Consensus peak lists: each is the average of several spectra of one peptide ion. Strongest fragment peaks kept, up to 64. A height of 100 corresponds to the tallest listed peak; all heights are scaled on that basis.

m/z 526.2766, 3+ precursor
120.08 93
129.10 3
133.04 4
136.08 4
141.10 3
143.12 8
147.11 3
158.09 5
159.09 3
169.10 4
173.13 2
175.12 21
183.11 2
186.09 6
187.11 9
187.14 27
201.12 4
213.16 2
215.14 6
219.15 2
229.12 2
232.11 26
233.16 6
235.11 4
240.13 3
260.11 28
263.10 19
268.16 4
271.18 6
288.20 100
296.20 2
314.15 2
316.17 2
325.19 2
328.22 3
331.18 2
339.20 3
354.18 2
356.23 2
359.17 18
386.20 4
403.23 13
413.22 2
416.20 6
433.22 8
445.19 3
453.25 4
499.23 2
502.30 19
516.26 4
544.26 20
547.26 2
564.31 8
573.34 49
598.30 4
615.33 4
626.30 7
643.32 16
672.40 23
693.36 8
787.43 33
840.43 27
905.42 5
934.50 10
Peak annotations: 175.12 y1, 288.20 y2, 403.23 y3, 502.30 y4, 573.34 y5, 672.40 y6, 787.43 y7, 934.50 y8, 260.11 b2, 359.17 b3, 416.20 b4, 544.26 b5, 643.32 b6, 905.42 b8, 158.09 y1-NH3, 271.18 y2-NH3, 386.20 y3-NH3, 626.30 b6-NH3, 133.04 a1, 232.11 a2, 331.18 a3, 516.26 a5, 615.33 a6, 186.09 int GQ, 201.12 int DL-CO, 229.12 int DL, 235.11 int FD-CO, 263.10 int FD, 120.08 immonium F
Leading candidate: C[Carbamidomethyl]VVGQVFDVAVDLR (very high)
Modifications: carbamidomethylation on C1; Monoisotopic mass: 1575.8079 Da; Explained intensity: 75%; Bonds covered: 12 of 13

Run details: Material from Escherichia coli was analysed. Note that fragmentation was by HCD.